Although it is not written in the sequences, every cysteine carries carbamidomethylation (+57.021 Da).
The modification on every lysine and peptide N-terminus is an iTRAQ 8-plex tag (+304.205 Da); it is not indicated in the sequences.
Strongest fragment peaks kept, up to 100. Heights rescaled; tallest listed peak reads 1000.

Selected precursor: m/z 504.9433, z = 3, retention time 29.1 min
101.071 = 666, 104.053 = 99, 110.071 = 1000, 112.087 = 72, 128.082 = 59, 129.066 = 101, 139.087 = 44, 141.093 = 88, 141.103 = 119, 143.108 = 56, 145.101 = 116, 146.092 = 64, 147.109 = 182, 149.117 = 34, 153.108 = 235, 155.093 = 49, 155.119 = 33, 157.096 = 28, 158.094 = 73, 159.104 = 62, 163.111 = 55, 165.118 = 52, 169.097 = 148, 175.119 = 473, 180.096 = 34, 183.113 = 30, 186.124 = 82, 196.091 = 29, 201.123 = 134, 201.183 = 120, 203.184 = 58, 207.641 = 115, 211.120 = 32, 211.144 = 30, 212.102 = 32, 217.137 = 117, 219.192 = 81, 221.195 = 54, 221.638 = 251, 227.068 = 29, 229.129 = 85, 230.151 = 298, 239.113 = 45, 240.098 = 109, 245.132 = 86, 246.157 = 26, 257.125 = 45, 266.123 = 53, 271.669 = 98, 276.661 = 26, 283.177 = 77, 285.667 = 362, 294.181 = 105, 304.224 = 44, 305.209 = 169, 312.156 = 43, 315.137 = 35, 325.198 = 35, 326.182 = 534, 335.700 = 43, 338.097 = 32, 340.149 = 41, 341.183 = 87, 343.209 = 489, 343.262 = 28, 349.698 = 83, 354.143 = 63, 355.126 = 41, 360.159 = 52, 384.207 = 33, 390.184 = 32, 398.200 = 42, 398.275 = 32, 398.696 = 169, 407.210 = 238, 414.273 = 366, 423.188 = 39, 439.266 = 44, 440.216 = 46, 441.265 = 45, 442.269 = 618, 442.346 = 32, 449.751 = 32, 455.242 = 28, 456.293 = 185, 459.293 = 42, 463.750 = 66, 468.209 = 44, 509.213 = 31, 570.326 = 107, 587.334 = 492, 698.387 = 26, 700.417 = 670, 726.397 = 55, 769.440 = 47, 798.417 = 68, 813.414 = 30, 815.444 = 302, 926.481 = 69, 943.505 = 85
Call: HEQNIQQRR 0.45 / HQENIQQRR 0.05 / anything else 0.50
Two adjacent residues could be the other way round.
Identified fragments, assuming the first:
- y1, 175.119
- y4, 587.334
- y5, 700.417
- b1, 442.269
- b1++, 221.638
- b4, 813.414
- b4++, 407.210
- b5++, 463.750
- y1-NH3, 158.094
- y3-H2O, 441.265
- b3-H2O++, 341.183
- b4-H2O++, 398.200
- b4-NH3++, 398.696
- b5-NH3++, 455.242
- a1, 414.273
- immonium Q, 101.071
- immonium H, 110.071
- immonium R-NH3, 112.087
- whole tag, 305.209

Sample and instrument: Organism: Capra hircus. Experimental condition: strain: Anhui white goat; material: ovary; itraq mix: prepubertal and pubertal ovaries. Digested with trypsin. Data acquired on Q Exactive HF.